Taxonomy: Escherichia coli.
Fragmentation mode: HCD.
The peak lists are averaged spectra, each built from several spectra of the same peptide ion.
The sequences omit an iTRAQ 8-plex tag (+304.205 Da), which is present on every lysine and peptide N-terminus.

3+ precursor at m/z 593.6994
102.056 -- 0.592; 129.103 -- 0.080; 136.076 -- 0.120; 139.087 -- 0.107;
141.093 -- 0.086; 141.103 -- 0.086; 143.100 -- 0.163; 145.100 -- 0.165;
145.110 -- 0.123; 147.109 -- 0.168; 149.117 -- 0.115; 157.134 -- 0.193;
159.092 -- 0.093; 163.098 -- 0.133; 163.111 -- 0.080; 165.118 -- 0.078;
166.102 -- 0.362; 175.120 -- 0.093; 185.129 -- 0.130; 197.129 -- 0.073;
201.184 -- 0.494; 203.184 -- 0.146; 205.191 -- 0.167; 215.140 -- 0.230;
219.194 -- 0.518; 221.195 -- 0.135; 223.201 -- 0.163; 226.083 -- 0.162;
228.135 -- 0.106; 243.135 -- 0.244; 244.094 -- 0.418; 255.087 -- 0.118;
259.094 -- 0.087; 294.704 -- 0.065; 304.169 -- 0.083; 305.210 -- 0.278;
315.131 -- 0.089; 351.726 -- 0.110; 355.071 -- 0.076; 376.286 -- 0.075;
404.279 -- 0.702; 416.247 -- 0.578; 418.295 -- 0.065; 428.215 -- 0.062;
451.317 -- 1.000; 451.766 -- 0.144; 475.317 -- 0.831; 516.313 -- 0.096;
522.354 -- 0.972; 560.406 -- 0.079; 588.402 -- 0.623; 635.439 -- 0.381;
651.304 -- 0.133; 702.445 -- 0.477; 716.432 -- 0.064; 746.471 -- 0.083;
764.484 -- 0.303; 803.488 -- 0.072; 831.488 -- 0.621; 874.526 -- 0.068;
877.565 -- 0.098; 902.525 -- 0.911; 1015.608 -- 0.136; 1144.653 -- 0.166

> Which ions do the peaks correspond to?
- 451.317: y1
- 522.354: y2
- 902.525: b6
- 475.317: b2
- 404.279: b1
- 588.402: b3
- 831.488: b5
- 102.056: Imm-E
- 702.445: b4
- 244.094: int(NE)
- 635.439: y3
- 764.484: y4
- 305.210: intact tag
- 243.135: int(IE)
- 215.140: int(IE-CO)
- 157.134: int(AI-CO)
- 1144.653: b8
- 226.083: int(NE-H2O)
- 1015.608: b7
- 185.129: int(AI)
- 228.135: int(IN)
- 877.565: y5
- 315.131: int(NEA)
- 746.471: y4-H2O
- 560.406: a3
- 376.286: a1
- 803.488: a5
- 874.526: a6
- 428.215: int(AINE)

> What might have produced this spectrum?
  VAINEAIELAK (0.99)

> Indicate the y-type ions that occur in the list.
y1, y2, y3, y4 and y5.

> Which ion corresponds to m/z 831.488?
That's b5 at m/z 831.488, in other words the first 5 residues (VAINE), charge 1+.

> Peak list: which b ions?
b1, b2, b3, b4, b5, b6, b7 and b8.

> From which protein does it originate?
Transcription antitermination protein NusB (nusB, P0A780), residues 102 to 112.